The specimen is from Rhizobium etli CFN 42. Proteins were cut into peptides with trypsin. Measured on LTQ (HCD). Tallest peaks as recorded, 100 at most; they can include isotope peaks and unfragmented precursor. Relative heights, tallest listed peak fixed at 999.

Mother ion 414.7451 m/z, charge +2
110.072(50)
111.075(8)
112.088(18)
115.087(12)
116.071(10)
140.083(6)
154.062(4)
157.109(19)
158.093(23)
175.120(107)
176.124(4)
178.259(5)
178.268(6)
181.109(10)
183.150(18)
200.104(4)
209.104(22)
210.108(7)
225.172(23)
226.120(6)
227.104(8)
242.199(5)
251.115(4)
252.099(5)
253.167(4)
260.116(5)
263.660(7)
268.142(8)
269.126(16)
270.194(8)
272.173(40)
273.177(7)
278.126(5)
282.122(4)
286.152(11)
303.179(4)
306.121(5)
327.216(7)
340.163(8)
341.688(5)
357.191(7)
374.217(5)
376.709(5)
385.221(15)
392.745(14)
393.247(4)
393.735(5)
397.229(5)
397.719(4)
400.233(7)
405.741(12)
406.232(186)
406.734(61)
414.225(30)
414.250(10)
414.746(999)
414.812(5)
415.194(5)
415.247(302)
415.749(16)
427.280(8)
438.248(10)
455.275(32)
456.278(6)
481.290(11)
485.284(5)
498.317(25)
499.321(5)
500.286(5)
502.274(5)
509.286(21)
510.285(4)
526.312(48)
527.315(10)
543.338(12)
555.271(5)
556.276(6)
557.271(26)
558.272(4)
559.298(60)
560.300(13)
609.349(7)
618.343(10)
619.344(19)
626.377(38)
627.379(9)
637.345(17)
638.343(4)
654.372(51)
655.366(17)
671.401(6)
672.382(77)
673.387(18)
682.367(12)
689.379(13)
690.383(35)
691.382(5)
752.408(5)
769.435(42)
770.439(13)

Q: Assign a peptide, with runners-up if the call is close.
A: RIGQAQR (high, 99%)

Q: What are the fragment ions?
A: y1 = 175.120, y2 = 303.179, y3 = 374.217, y4 = 502.274, y5 = 559.298, y6 = 672.382, b2 = 270.194, b3 = 327.216, b4 = 455.275, b5 = 526.312, b5²⁺ = 263.660, b6 = 654.372, y1-H2O = 157.109, y1-NH3 = 158.093, y2-NH3 = 286.152, y3-NH3 = 357.191, b2-NH3 = 253.167, b4-NH3 = 438.248, b5-NH3 = 509.286, b6-NH3 = 637.345, a2 = 242.199, a4 = 427.280, a5 = 498.317, a6 = 626.377, prec-H2O²⁺ = 405.741, prec-NH3²⁺ = 406.232, prec²⁺ = 414.746, internal-QA = 200.104, Imm-R-NH3 = 112.088, y1 isotope = 176.124, prec-NH3²⁺ isotope = 406.734, prec²⁺ isotope = 415.247, prec²⁺ 2nd isotope = 415.749, b4 isotope = 456.278, a5 isotope = 499.321, b5-NH3 isotope = 510.285, b5 isotope = 527.315, y5 isotope = 560.300, a6 isotope = 627.379, b6-NH3 isotope = 638.343, y6 isotope = 673.387

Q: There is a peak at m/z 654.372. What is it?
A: The peak at m/z 654.372 is assigned to b6, which represents the first 6 residues (RIGQAQ), charge 1+.

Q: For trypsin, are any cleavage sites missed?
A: 1; cleavage was missed after R1.

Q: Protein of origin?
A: Hypothetical conserved protein (RHE_CH00964, Q2KBL1), residues 104 to 110.